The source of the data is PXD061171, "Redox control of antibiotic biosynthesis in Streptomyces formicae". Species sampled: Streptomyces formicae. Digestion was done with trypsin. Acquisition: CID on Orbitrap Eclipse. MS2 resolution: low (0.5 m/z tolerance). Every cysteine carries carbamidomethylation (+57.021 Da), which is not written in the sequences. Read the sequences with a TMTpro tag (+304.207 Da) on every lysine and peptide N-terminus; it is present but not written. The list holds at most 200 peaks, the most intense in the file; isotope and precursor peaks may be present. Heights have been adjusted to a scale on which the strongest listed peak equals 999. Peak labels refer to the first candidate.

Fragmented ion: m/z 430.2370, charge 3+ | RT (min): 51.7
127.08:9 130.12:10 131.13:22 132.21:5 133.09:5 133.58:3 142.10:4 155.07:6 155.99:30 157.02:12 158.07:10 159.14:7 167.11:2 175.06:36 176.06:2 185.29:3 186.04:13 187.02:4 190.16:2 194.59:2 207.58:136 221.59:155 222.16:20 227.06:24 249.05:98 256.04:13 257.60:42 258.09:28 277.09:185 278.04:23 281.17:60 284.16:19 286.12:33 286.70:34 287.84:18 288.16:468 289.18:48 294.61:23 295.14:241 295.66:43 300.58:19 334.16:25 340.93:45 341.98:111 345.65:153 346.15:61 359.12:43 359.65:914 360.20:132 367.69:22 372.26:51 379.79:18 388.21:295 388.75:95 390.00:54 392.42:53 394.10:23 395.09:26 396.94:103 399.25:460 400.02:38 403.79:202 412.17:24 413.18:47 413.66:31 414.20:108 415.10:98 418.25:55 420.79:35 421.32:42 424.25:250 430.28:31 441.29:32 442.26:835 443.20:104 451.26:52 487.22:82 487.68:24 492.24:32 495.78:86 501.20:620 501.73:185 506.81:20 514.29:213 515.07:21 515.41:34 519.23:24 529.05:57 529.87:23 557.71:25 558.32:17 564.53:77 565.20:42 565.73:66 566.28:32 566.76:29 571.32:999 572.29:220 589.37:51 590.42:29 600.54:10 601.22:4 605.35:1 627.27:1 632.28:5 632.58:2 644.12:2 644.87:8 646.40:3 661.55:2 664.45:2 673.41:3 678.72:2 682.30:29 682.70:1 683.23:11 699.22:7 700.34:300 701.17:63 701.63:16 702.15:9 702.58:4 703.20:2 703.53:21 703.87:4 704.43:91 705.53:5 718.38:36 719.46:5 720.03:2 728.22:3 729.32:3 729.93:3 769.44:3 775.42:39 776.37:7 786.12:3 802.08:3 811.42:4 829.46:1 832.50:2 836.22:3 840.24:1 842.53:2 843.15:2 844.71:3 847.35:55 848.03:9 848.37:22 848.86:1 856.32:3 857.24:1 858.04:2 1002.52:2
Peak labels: 175.06 = y1 | 288.16 = y2 | 514.29 = y4 | 257.60 = y4^2+ | 571.32 = y5 | 700.34 = y6 | 847.35 = y7 | 442.26 = b1 | 221.59 = b1^2+ | 589.37 = b2 | 295.14 = b2^2+ | 718.38 = b3 | 359.65 = b3^2+ | 775.42 = b4 | 388.21 = b4^2+ | 501.20 = b6^2+ | 399.25 = y3-H2O | 414.20 = a1 | 443.20 = b1 13C | 572.29 = y5 13C | 701.17 = y6 13C | 719.46 = b3 13C | 776.37 = b4 13C
Proposed sequence: HFEGPELR - 0.99
PTMs: only the fixed ones
Chemical formula: C52[13C]7H90N14[15N]2O16
Mass error: -0.4 ppm
From protein: Protein acetyltransferase (KY5_7217, A0A291QLA6)
Position in protein: 159-166
Order not fixed by the main ion series: P5-E6